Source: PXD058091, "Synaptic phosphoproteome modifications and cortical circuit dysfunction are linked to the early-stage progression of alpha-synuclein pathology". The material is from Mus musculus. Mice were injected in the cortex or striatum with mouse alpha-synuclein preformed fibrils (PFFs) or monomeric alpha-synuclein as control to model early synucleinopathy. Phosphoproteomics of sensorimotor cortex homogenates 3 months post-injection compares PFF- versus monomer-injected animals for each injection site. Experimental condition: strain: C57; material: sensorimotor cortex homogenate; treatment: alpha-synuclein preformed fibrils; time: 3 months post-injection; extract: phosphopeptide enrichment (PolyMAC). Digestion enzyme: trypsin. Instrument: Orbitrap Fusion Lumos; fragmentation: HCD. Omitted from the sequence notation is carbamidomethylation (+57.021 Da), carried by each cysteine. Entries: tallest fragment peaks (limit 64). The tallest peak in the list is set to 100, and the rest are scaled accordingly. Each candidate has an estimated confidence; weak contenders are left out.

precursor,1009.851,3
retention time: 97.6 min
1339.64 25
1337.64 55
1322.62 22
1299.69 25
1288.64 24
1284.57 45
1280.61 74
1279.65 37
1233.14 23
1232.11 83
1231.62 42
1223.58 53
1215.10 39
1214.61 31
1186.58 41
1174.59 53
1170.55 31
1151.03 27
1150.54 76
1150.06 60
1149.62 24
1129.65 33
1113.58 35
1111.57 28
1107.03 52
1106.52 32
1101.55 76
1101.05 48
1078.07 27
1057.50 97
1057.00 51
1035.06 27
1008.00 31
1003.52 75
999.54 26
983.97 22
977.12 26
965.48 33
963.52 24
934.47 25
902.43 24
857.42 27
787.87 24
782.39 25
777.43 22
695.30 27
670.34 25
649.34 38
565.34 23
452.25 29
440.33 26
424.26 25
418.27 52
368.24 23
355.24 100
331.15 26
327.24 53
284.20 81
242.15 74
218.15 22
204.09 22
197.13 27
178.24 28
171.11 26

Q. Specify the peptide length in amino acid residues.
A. Its length is 26 residues.

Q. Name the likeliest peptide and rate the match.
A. LGLALNFSVFYYEILNS(ph)PEKACSLAK [high, 90%]

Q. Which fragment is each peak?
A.
b(2) 171.11
y(2) 218.15
GLA internal 242.15
b(3) 284.20
a(4) 327.24
b(4) 355.24
y(4) 418.27
b(6)-NH3 565.34
y(6) 649.34
y(7) 777.43
y(16)-H3PO4++ 934.47
y(9) 1003.52
y(17)-H3PO4++ 1008.00
y(17)++ 1057.00
y(17)++ isotope 1057.50
y(19)-H3PO4++ 1101.05
y(19)-H3PO4++ isotope 1101.55
y(18)++ 1106.52
y(19)++ 1150.06
y(20)-H3PO4++ 1174.59
y(11)-H3PO4 1186.58
y(20)++ 1223.58
y(21)-H3PO4++ 1231.62
y(21)-H3PO4++ isotope 1232.11
y(21)++ 1280.61
y(11) 1284.57
y(12)-H3PO4 1299.69

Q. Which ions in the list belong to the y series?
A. y2, y4, y6, y7, y9, y11, y17, y18, y19, y20 and y21.

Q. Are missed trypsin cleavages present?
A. 1 missed, following K20.

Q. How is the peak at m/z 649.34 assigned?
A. m/z: 649.34 | Ion: y(6) | Description: the last 6 residues (ACSLAK), charge 1+

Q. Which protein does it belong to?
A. 14-3-3 protein beta/alpha (Ywhab, Q9CQV8), residues 170 to 195; the same sequence is also encoded elsewhere (other genes: 1).